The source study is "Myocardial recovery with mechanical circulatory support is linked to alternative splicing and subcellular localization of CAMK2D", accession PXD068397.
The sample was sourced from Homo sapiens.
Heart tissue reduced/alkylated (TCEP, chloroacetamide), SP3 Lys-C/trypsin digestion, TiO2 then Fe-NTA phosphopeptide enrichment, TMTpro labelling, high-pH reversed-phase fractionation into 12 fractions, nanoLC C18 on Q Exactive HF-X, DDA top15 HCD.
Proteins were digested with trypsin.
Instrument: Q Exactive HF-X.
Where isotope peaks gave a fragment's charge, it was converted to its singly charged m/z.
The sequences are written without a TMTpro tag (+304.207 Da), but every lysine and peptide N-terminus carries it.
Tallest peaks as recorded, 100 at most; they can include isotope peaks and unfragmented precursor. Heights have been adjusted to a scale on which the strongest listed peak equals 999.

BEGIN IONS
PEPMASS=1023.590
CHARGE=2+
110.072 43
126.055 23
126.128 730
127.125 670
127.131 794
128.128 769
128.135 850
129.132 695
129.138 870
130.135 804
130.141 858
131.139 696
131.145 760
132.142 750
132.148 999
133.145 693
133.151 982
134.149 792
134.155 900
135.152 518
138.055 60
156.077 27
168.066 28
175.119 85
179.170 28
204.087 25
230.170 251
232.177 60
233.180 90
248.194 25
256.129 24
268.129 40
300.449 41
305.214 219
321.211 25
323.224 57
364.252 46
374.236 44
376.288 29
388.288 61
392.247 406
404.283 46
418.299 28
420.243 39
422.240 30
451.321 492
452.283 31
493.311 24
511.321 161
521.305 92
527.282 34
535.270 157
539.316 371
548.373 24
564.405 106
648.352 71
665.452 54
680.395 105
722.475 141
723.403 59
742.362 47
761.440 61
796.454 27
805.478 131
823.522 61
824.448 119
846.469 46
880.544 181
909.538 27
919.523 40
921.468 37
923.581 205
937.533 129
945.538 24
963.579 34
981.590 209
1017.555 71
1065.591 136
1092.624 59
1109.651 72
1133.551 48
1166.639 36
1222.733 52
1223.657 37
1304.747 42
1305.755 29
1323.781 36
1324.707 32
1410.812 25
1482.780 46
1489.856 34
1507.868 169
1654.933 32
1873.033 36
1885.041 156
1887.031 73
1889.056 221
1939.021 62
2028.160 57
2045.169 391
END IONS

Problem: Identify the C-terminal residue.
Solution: The residue is lysine (K).

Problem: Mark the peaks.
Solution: y_1 +K = 451.321 | y_2 +L = 564.405 | y_3 +T = 665.452 | y_4 +G = 722.475 | y_5 +T = 823.522 | y_6 +G = 880.544 | y_7 +T = 981.590 | y_8 +Q = 1109.651 | y_9 +L = 1222.733 | y_10 +T = 1323.781 | y_11 +S = 1410.812 | y_12 +P = 1507.868 | y_13 +F = 1654.933 | b_1 +S = 392.247 | b_2 +F = 539.316 | b_4 +PS = 723.403 | b_5 +T = 824.448 | b_6 +L = 937.533 | b_7 +Q = 1065.591 | b_8 +T = 1166.639 | b_9 +G = 1223.657 | b_10 +T = 1324.707 | b_12 +GT = 1482.780 | y_7-H2O = 963.579 | y_8-NH3 = 1092.624 | y_12-H2O = 1489.856 | b_2-H2O = 521.305 | b_6-H2O = 919.523 | a_1 = 364.252 | a_2 = 511.321 | a_5 = 796.454 | a_6 = 909.538 | internal PSTLQ = 527.282 | cleaved tag = 305.214 | tag reporter = 126.128 | tag reporter = 127.125 | tag reporter = 127.131 | tag reporter = 128.128 | tag reporter = 128.135 | tag reporter = 129.132 | tag reporter = 129.138 | tag reporter = 130.135 | tag reporter = 130.141 | tag reporter = 131.139 | tag reporter = 131.145 | tag reporter = 132.142 | tag reporter = 132.148 | tag reporter = 133.145 | tag reporter = 133.151 | tag reporter = 134.149 | tag reporter = 134.155 | tag reporter = 135.152

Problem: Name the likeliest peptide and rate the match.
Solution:
1. SFPSTLQTGTGTLK - 0.99

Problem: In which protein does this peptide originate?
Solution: Puromycin-sensitive aminopeptidase-like protein (NPEPPSL1, A6NEC2), residues 132 to 145 (not unique: other genes encoding it, 1).